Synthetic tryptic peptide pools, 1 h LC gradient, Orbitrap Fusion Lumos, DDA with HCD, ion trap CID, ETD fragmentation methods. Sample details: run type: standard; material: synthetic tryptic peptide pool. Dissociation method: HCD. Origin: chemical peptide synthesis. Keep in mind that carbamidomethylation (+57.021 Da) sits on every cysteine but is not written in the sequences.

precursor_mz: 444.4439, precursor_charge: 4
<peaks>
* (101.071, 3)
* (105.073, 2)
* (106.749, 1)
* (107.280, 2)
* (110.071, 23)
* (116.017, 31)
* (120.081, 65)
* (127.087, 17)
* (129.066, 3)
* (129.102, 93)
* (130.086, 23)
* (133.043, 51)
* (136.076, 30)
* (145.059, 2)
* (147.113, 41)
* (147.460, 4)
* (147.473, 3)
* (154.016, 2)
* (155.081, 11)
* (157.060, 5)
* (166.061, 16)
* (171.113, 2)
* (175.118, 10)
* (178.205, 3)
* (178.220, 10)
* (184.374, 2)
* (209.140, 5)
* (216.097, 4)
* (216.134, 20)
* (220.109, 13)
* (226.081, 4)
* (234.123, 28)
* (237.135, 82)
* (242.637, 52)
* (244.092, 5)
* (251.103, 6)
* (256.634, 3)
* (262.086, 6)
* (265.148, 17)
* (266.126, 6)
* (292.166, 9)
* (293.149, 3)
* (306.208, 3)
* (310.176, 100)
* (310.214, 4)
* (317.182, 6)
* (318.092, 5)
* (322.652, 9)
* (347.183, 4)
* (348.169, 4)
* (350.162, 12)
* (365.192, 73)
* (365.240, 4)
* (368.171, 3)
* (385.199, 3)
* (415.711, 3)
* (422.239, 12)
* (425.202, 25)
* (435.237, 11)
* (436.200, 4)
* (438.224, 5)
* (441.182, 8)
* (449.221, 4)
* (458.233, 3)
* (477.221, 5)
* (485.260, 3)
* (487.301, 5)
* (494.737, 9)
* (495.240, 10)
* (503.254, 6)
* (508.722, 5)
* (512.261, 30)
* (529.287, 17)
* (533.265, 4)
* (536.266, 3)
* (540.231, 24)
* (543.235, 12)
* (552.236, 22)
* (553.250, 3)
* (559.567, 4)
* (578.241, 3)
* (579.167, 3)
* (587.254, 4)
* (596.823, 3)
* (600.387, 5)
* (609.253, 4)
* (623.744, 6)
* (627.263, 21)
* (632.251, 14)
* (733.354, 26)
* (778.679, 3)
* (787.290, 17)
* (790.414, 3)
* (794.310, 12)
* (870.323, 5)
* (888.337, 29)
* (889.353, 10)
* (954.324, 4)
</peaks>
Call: VHQFCSKTCSDDYK, 99%
Modified residues: only the fixed ones
Calculated mass: 1773.7451 Da
Intensity explained: 66%
Cleavages seen: 12 of 13
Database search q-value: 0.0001
Residues whose order the peaks leave open: V1-H2
Peak labels: y2 at 310.176; y1-H2O at 129.102; b2 at 237.135; b3 at 365.192; immonium F at 120.081; immonium C(cam) at 133.043; y1 at 147.113; immonium Y at 136.076; b4 at 512.261; y7 at 888.337; y3 at 425.202; y4 at 540.231; immonium H at 110.071; y1-NH3 at 130.086; y9 2+ at 552.236; y5 at 627.263; internal SK at 216.134; y6 at 787.290; y10 2+ at 632.251; y9-H2O 2+ at 543.235; b4-NH3 at 495.240; y7 isotope at 889.353; b8 2+ at 494.737; y2-H2O at 292.166; y10-NH3 2+ at 623.744; internal HQ at 266.126; internal TC at 262.086; internal SKT at 317.182; y8 2+ at 508.722; y7-H2O at 870.323; a2 at 209.140; internal SDD at 318.092; y5-H2O at 609.253; b3-NH3 at 348.169; b3-H2O at 347.183; b4 2+ at 256.634; y2-NH3 at 293.149; immonium Q at 101.071